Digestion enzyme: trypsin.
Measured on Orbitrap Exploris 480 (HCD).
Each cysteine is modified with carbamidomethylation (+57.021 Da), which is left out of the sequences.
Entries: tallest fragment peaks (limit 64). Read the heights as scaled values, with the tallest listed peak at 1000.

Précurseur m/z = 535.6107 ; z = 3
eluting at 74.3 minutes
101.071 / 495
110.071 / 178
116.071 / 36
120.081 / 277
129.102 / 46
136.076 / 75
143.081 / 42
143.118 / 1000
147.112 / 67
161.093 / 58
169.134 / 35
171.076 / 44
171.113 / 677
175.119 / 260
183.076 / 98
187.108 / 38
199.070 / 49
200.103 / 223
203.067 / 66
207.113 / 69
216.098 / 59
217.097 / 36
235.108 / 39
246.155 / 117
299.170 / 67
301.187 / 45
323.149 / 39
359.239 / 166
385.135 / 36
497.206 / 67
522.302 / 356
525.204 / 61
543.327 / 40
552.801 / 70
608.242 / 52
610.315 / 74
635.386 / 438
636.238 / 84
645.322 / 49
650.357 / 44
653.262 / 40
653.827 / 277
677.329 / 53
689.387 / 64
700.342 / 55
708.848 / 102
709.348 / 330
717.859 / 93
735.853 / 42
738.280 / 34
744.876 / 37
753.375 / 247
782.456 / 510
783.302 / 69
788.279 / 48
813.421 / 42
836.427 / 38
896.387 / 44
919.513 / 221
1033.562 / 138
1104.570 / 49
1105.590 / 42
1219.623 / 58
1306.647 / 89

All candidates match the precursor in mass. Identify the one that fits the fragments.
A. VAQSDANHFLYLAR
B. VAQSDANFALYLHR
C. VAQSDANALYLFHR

Choose A, VAQSDANHFLYLAR. Match counts for b and y ions: 17 for A, 12 for B and 12 for C.

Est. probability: 99%
Matched peaks:
a2+	143.118
b2+	171.113
y6+	782.456
Imm-Q	101.071
y5+	635.386
y4+	522.302
y12-NH3++	709.348
Imm-F	120.081
y11++	653.827
y1+	175.119
y13++	753.375
internal-AQ	200.103
y7+	919.513
Imm-H	110.071
y3+	359.239
y8+	1033.562
y2+	246.155
y12-H2O++	708.848
y12++	717.859
y11+	1306.647
Imm-Y	136.076
y10++	610.315
y9++	552.801
b3+	299.170
internal-SD	203.067
internal-QS	216.098
y10+	1219.623
y11-NH3++	645.322